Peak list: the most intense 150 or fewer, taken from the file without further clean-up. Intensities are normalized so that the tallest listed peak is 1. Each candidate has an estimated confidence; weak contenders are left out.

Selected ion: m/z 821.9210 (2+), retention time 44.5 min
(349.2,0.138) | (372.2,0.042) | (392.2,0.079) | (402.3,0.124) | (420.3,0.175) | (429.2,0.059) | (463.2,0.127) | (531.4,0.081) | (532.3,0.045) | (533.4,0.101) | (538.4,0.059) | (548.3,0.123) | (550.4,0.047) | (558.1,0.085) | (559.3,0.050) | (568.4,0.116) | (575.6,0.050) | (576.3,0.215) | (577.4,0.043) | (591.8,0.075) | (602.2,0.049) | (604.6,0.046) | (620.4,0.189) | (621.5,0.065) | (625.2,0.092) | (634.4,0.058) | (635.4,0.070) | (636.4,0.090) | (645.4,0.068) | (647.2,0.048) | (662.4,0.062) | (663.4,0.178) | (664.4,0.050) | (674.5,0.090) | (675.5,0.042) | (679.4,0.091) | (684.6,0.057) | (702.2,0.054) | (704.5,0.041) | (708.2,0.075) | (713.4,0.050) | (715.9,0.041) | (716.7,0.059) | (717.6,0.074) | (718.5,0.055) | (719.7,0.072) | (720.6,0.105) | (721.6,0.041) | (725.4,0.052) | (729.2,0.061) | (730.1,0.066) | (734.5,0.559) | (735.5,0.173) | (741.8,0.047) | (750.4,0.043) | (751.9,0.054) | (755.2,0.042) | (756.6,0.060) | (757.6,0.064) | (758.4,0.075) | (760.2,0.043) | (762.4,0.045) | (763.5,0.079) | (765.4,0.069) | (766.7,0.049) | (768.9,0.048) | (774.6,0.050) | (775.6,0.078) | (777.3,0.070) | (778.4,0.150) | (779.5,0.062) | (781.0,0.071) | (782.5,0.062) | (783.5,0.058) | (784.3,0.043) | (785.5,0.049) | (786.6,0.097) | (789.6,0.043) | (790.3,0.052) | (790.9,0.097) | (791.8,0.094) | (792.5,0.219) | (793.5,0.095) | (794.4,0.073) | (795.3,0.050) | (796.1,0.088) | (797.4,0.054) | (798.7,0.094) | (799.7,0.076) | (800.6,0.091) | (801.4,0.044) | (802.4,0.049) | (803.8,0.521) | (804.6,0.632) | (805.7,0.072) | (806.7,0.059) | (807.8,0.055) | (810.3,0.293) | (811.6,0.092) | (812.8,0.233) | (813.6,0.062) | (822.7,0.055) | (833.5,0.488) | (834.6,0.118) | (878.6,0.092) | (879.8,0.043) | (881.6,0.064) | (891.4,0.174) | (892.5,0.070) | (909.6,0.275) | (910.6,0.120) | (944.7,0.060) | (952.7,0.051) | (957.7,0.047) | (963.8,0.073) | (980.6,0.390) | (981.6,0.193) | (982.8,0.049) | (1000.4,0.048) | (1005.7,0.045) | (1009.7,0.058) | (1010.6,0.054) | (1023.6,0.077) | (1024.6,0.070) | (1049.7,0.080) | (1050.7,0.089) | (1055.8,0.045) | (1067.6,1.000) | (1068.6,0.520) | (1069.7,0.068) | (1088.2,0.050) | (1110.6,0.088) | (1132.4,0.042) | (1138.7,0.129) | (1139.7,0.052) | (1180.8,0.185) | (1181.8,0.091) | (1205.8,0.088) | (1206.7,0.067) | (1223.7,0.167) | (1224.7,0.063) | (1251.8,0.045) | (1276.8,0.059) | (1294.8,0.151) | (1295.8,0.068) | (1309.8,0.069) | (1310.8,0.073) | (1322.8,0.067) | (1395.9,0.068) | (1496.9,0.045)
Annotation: y3+ +TTK = 349.2; y4+ +A = 420.3; y5+ +I = 533.4; y6+ +S = 620.4; y7+ +N = 734.5; y8+ +V = 833.5; y9+ +F = 980.6; y10+ +S = 1067.6; y11+ +I = 1180.8; y12+ +Q[Deamidated] = 1309.8; b4+ = 463.2; b5+ +I = 576.3; b6+ +S = 663.4; b7+ +F = 810.3; b8+ +V = 909.6; b9+ +N = 1023.6; b10+ +S = 1110.6; b11+ +I = 1223.7; b12+ +A = 1294.8; y4-H2O+ = 402.3; y10-H2O+ = 1049.7; b6-H2O+ = 645.4; b7-H2O+ = 792.5; b8-H2O+ = 891.4; a5+ = 548.3; a6+ = 635.4; parent-H2O++ = 812.8; b5+ iso1 = 577.4; y6+ iso1 = 621.5; b6+ iso1 = 664.4; y7+ iso1 = 735.5; b7-H2O+ iso1 = 793.5; y8+ iso1 = 834.6; b8+ iso1 = 910.6; y9+ iso1 = 981.6; y10+ iso1 = 1068.6; y11+ iso1 = 1181.8; b11+ iso1 = 1224.7; b12+ iso1 = 1295.8
Leading candidate: GFQ[Deamidated]Q[Deamidated]ISFVNSIATTK, almost certain, 98%
Modified residues: deamidation on Q3 and deamidation on Q4 | Calculated monoisotopic mass: 1641.8250 Da | Intensity explained: 48% | Backbone bonds with an ion: 10 of 14 | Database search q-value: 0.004 | Source protein: DNA topoisomerase 2-beta (TOP2B, Q02880) | Taxon: Homo sapiens | Residues the ladder does not order: G1-Q3, T13-K15

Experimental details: The sample derives from Homo sapiens. Conditions of this sample: strain: HEK293T; material: cells; treatment: bait: MALAT1-targeting guide RNA; method: CARPID proximity labelling, LC-MS/MS. Protein cleavage by trypsin. MS2 resolution: low (0.5 m/z tolerance).